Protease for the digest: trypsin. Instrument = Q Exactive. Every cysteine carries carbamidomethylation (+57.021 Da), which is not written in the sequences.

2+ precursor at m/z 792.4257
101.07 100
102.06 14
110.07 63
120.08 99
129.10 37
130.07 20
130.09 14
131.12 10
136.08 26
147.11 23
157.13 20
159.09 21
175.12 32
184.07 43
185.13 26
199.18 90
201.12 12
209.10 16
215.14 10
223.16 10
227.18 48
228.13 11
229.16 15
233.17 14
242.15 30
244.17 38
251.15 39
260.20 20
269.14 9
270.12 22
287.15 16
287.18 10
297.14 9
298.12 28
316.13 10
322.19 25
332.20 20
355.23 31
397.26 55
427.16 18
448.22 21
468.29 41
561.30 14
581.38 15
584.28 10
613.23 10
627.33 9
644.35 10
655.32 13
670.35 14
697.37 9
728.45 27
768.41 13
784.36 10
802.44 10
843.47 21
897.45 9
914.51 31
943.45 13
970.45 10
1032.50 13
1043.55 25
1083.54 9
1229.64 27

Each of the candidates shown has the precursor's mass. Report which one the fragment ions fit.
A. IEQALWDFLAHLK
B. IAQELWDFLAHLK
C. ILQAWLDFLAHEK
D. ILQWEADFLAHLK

D. Matching b and y ions: 7 for A, 8 for B, 4 for C and 13 for D.

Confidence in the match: fairly high
Fragment assignments: {"101.07": "Q immonium", "102.06": "E immonium", "110.07": "H immonium", "120.08": "F immonium", "129.10": "y1-H2O", "130.09": "y1-NH3", "147.11": "y1", "157.13": "int(LA-CO)", "159.09": "W immonium", "185.13": "int(LA)", "199.18": "a2", "209.10": "int(AH)", "223.16": "int(HL-CO)", "227.18": "b2", "242.15": "int(LQ)", "251.15": "int(HL)", "260.20": "y2", "298.12": "int(WE-H2O)", "316.13": "int(WE)", "322.19": "int(LAH)", "332.20": "int(FLA)", "355.23": "b3", "397.26": "y3", "468.29": "y4", "581.38": "y5", "670.35": "b5", "728.45": "y6", "843.47": "y7", "914.51": "y8", "1043.55": "y9", "1229.64": "y10"}